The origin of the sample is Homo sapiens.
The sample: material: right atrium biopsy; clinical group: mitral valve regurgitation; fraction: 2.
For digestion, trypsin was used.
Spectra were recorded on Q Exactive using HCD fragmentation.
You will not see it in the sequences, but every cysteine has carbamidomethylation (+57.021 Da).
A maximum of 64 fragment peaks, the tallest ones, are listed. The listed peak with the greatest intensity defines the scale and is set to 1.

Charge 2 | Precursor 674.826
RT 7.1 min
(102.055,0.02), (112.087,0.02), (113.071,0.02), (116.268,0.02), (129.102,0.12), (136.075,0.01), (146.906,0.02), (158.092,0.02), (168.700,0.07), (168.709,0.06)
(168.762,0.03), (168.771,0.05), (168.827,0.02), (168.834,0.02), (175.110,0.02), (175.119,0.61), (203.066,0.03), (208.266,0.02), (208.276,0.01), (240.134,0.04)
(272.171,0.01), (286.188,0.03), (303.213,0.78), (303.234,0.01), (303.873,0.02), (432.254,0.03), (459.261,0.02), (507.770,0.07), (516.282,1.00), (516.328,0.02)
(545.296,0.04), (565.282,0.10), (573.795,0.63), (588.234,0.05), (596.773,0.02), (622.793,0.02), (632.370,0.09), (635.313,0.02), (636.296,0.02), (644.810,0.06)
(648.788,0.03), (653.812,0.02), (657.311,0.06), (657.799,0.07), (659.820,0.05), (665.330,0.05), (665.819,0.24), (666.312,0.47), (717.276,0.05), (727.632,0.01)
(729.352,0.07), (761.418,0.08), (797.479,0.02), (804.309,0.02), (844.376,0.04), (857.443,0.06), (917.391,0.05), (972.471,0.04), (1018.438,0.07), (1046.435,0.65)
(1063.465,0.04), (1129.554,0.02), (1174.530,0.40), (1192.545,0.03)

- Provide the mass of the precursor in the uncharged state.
  With 1.00728 as the proton mass, (m/z − 1.00728) × 2 = 1347.637 Da.

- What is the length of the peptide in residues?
  It has 11 residues.

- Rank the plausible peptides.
  - SDDNRESLEKR, 0.99

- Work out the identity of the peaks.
  175.12 -> y1 | 303.21 -> y2 | 432.25 -> y3 | 632.37 -> y5 | 761.42 -> y6 | 459.26 -> y7 2+ | 516.28 -> y8 2+ | 573.80 -> y9 2+ | 203.07 -> b2 | 588.23 -> b5 | 717.28 -> b6 | 804.31 -> b7 | 917.39 -> b8 | 1046.44 -> b9 | 1174.53 -> b10 | 158.09 -> y1-NH3 | 286.19 -> y2-NH3 | 507.77 -> y8-NH3 2+ | 1129.55 -> y9-NH3 | 565.28 -> y9-NH3 2+ | 622.79 -> y10-NH3 2+ | 1018.44 -> a9 | 665.82 -> prec-H2O 2+ | 666.31 -> prec-NH3 2+ | 102.06 -> immonium E | 112.09 -> immonium R-NH3

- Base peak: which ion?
  m/z 516.282 is assigned as y8 2+, that is, the last 8 residues (NRESLEKR), charge 2+.

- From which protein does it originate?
  UMP-CMP kinase (CMPK1, P30085), residues 141 to 151.

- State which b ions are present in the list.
  b2, b5, b6, b7, b8, b9 and b10.